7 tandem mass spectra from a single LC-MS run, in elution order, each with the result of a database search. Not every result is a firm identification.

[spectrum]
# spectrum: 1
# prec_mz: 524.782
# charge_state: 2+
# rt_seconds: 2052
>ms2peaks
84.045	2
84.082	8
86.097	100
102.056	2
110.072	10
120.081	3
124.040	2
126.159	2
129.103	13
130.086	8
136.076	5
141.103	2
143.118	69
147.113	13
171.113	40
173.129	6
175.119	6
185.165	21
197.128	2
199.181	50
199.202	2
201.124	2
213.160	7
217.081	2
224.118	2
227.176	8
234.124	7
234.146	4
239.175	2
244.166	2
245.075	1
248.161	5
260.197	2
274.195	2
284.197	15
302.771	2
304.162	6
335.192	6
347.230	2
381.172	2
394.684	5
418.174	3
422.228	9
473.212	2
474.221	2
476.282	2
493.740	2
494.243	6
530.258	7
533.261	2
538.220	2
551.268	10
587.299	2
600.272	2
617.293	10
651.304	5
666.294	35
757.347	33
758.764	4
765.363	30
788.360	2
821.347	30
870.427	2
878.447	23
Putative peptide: AVLVDESTSK (99%)
Molecular formula: C44H77N11O18 | Bonds covered: 8 of 9 | Organism: Drosophila melanogaster | Order not fixed by the main ion series: A1-V2
Peaks accounted for: y1+ (147.113) | y2+ (234.146) | y3+ (335.192) | y4+ (422.228) | y5+ (551.268) | y6+ (666.294) | y7+ (765.363) | y8+ (878.447) | b2+ (171.113) | b3+ (284.197) | y1-H2O+ (129.103) | y1-NH3+ (130.086) | y5-H2O+ (533.261) | a2+ (143.118) | VL-CO internal (185.165) | VL internal (213.160) | ES internal (217.081) | DE internal (245.075) | Imm-E-H2O (84.045) | Imm-K-NH3 (84.082) | Imm-L/I (86.097) | Imm-E (102.056)

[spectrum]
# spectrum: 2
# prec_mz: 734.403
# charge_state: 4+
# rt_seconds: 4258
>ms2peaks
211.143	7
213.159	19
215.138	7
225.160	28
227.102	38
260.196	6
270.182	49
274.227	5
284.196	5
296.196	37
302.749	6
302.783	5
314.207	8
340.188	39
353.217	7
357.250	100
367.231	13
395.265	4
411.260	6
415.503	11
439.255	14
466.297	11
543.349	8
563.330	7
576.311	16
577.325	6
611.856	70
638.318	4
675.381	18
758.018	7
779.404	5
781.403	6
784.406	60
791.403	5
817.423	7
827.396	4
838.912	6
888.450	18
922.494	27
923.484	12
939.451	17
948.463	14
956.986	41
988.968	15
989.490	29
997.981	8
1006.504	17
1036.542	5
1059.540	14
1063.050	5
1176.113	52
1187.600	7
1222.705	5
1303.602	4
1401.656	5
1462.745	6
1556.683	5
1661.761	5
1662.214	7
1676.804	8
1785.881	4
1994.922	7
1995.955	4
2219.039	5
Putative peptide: VAVLTVPEIVHVDVFQQHSYESVPLK picked at isotope +1 (99%)
Molecular formula: C136H213N33O39 | Bonds covered: 16 of 25 | Order not fixed by the main ion series: V1-V3, L4-T5, P7-E8, F15-Q16, S19-E21, S22-V23, L25-K26
Peaks accounted for: y2+ (260.196) | y3+ (357.250) | y5+ (543.349) | y8+ (922.494) | y9+ (1059.540) | y10+ (1187.600) | y12+ (1462.745) | y13++ (781.403) | y14+ (1676.804) | y14++ (838.912) | y15++ (888.450) | y16++ (956.986) | y16+++ (638.318) | y17++ (1006.504) | y18++ (1063.050) | y20++ (1176.113) | y20+++ (784.406) | y21+++ (817.423) | b3+ (270.182) | y16-NH3++ (948.463) | b5-H2O+ (466.297) | PL internal (211.143) | VL internal (213.159) | LT internal (215.138) | PE internal (227.102) | AVL internal (284.196) | VLT-H2O internal (296.196) | VLT internal (314.207) | PEI internal (340.188) | LTVP internal (411.260) | VPEI internal (439.255) | PEIVH internal (576.311) | PEIVHV internal (675.381)

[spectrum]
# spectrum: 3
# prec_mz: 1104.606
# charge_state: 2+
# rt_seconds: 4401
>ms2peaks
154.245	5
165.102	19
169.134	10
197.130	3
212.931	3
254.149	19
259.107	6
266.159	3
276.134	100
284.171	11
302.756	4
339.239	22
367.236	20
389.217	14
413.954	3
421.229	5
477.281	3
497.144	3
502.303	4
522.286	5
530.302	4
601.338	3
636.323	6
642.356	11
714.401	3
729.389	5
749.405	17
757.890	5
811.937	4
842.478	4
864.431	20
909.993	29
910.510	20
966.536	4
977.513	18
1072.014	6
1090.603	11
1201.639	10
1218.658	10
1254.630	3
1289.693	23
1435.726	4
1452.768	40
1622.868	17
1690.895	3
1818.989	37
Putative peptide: FQIPVGIYAQLIDLNTHHK picked at isotope +1 (99%)
Molecular formula: C103H159N27O27 | Bonds covered: 15 of 18 | Organism: Drosophila melanogaster | Order not fixed by the main ion series: F1-Q2, P4-V5, H18-K19
Peaks accounted for: y2+ (284.171) | y3+ (421.229) | y4+ (522.286) | y5+ (636.323) | y6+ (749.405) | y7+ (864.431) | y8+ (977.513) | y9+ (1090.603) | y10+ (1218.658) | y11+ (1289.693) | y12+ (1452.768) | y14+ (1622.868) | y14++ (811.937) | y16+ (1818.989) | y16++ (909.993) | y17++ (966.536) | b2+ (276.134) | b3+ (389.217) | b6+ (642.356) | y2-H2O+ (266.159) | y10-NH3+ (1201.639) | y12-NH3+ (1435.726) | b2-NH3+ (259.107) | PV-CO internal (169.134) | PV internal (197.130) | PVG internal (254.149) | IPVG internal (367.236) | PVGIYA internal (601.338)

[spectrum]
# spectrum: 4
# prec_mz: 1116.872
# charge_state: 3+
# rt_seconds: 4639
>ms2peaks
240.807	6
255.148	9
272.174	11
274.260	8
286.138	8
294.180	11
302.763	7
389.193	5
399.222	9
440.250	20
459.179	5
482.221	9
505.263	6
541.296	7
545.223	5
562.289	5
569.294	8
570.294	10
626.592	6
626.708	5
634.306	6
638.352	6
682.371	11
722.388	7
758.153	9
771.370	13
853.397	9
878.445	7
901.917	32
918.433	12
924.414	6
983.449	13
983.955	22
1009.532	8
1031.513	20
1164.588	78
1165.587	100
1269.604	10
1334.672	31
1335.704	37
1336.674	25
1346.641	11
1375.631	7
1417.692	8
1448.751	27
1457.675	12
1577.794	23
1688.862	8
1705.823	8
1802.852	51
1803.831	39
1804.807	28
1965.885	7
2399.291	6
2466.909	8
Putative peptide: WLGDQAEALGVEIYPGC(cam)AASEVLFHEDGSVK picked at isotope +1 (90%)
Molecular formula: C149H223N37O49S | Bonds covered: 11 of 30 | Organism: Drosophila melanogaster | Order not fixed by the main ion series: W1-E12, G16-A18, S20-V22, D27-K31
Peaks accounted for: y5+ (505.263) | y6+ (634.306) | y7+ (771.370) | y8+ (918.433) | y9+ (1031.513) | y12+ (1346.641) | y13+ (1417.692) | y16++ (853.397) | y17+ (1802.852) | y17++ (901.917) | y18+ (1965.885) | y18++ (983.449) | b12+ (1269.604) | a2+ (272.174) | LGD internal (286.138) | LGVE internal (399.222) | y18++ isotope (983.955)

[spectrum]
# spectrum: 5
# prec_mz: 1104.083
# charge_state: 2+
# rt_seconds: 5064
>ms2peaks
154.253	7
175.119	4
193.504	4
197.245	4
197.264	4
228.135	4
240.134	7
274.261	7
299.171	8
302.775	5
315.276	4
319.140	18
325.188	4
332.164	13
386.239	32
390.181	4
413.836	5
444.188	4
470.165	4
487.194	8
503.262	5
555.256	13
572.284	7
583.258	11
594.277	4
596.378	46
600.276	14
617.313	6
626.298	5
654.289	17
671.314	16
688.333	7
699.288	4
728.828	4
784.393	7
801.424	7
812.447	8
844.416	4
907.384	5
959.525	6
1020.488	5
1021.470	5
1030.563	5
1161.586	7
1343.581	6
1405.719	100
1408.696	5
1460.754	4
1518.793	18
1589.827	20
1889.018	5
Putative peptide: NGFANLALPFMAFSEPLPAAK picked at isotope +1 (90%)
Molecular formula: C104H156N24O27S | Bonds covered: 11 of 20 | Organism: Drosophila melanogaster | Order not fixed by the main ion series: N1-F3, N5-L6, P9-F10, S14-E15, P16-L17, P18-K21
Peaks accounted for: y4+ (386.239) | y6+ (596.378) | y8+ (812.447) | y9+ (959.525) | y10+ (1030.563) | y11+ (1161.586) | y13+ (1405.719) | y14+ (1518.793) | y15+ (1589.827) | b3+ (319.140) | b4+ (390.181) | b6+ (617.313) | b7+ (688.333) | b8+ (801.424) | b5-NH3+ (487.194) | b6-NH3+ (600.276) | b7-NH3+ (671.314) | b8-NH3+ (784.393) | NL internal (228.135) | PAA internal (240.134) | ANL internal (299.171) | PFMAF internal (594.277)

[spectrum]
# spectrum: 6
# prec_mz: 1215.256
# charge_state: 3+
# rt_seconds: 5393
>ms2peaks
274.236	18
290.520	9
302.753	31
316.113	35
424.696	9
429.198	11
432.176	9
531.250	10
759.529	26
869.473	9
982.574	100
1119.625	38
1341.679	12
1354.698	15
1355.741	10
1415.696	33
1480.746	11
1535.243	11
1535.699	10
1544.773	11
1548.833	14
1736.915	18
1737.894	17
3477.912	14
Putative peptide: GEELQQEMQTVDEFLESTGMQIHPQLLENLR picked at isotope +1 (55%) / GEELQQEMQ(deam)TVDEFLESTGMQIHPQLLENLR (5%) / something else (40%)
The 1 Da shift has two readings: isotope or deamidation.
Peaks accounted for, assuming the first: y8+ (982.574) | y9+ (1119.625) | y13+ (1548.833) | y15+ (1736.915) | b3+ (316.113) | b4+ (429.198) | y26-NH3++ (1535.243)

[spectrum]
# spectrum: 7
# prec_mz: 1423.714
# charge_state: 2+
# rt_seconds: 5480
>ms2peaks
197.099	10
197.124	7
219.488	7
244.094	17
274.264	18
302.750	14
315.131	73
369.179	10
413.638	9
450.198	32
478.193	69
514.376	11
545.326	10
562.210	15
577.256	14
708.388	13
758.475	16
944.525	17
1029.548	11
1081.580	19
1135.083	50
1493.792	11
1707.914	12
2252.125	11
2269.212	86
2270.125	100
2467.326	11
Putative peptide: DAGAYVPDSFDTLGELIHHVYGELVK picked at isotope +1 (90%)
Molecular formula: C130H193N31O41 | Bonds covered: 10 of 25 | Organism: Drosophila melanogaster | Order not fixed by the main ion series: D1-G3, P7-D11, T12-L13, G14-I17, H19-V20, G22-K26
Peaks accounted for: y5+ (545.326) | y6+ (708.388) | y8+ (944.525) | y9+ (1081.580) | y13+ (1493.792) | y15+ (1707.914) | y20++ (1135.083) | b3+ (244.094) | b4+ (315.131) | b5+ (478.193) | b6+ (577.256) | y20-NH3+ (2252.125) | a5+ (450.198) | PDSFD internal (562.210)

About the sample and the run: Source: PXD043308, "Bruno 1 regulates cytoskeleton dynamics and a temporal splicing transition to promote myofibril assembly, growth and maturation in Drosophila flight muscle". The sample is from Drosophila melanogaster. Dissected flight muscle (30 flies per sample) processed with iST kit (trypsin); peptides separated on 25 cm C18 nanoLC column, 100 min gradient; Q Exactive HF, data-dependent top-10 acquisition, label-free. The sample: material: flight muscle. The proteins had been digested by trypsin. Data were collected with HCD fragmentation on Q Exactive HF.